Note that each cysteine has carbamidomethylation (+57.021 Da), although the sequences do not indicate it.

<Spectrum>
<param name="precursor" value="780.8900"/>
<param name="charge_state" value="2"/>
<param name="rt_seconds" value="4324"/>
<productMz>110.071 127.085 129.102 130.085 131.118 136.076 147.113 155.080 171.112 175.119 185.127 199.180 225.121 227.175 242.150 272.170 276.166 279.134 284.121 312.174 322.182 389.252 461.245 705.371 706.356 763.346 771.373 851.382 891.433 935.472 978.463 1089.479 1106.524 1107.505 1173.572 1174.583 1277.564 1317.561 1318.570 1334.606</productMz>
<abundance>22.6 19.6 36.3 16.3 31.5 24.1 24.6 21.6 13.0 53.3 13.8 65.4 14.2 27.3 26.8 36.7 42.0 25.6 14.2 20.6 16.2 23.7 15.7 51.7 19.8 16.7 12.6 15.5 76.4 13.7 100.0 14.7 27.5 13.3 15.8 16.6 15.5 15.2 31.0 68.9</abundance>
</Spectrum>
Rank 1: ILGGNQSGEGCVITR (high)
PTMs: only the fixed ones; Calculated monoisotopic mass: 1559.7726 Da; Cleavages seen: 8 of 14; Organism: Homo sapiens; Neutral mass: 1559.765 Da; Residues whose order the peaks leave open: G3-N5, G8-E9, G10-V12
Fragment annotation:
- 171.112: internal LG
- 175.119: y1
- 199.180: a2
- 227.175: b2
- 276.166: y2
- 389.252: y3
- 705.371: y6
- 891.433: y8
- 978.463: y9
- 1106.524: y10
- 1334.606: y13

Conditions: Material from Homo sapiens was analysed. Recorded for this sample: strain: OVISE; material: cultured cells; genotype: ARID1A mutant with tet-inducible wild-type ARID1A; treatment: doxycycline (ARID1A induction); dose: 1 µg/ml; time: 96 h; medium: RPMI 1640 with 10% fetal calf serum. The method of fragmentation was HCD.